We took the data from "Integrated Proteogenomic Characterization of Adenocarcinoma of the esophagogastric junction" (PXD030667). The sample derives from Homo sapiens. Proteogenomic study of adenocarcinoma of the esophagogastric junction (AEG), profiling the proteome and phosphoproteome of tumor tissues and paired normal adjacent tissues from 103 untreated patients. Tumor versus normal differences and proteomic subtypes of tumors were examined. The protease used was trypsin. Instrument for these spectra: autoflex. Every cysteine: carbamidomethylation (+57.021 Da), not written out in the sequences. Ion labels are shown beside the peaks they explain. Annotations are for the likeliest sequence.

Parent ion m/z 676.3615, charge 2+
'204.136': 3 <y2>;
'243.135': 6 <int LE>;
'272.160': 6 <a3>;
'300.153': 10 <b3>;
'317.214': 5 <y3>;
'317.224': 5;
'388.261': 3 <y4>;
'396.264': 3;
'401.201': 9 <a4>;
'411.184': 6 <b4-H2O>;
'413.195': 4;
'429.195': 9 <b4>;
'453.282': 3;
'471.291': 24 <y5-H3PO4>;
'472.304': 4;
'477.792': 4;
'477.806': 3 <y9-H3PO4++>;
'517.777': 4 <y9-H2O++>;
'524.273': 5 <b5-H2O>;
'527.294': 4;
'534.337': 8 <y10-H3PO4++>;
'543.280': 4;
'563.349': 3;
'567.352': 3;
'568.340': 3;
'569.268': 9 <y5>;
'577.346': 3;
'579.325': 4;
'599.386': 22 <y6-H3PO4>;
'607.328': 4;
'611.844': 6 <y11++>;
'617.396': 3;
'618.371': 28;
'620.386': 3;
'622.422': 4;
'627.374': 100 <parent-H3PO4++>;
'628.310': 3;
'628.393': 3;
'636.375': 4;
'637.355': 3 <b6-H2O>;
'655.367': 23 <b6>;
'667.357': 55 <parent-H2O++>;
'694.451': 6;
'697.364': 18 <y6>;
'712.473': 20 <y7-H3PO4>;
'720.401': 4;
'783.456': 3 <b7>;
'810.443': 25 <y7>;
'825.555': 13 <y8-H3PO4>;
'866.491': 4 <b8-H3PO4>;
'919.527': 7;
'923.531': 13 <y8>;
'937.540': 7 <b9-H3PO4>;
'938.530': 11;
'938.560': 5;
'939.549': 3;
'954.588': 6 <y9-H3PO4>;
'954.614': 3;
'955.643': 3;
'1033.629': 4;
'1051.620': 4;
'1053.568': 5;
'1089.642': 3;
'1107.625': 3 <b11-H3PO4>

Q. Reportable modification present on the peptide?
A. Yes. To be listed: phosphorylation on T8.

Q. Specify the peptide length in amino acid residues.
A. A total of 12 residues.

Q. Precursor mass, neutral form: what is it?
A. 1350.708 Da, i.e. (m/z − 1.00728) × 2.

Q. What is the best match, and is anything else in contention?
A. EGLELLKT[+79.9663]AIGK (secure, 99%)

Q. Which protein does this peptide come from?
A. Alpha-enolase (ENO1, P06733), residues 222 to 233.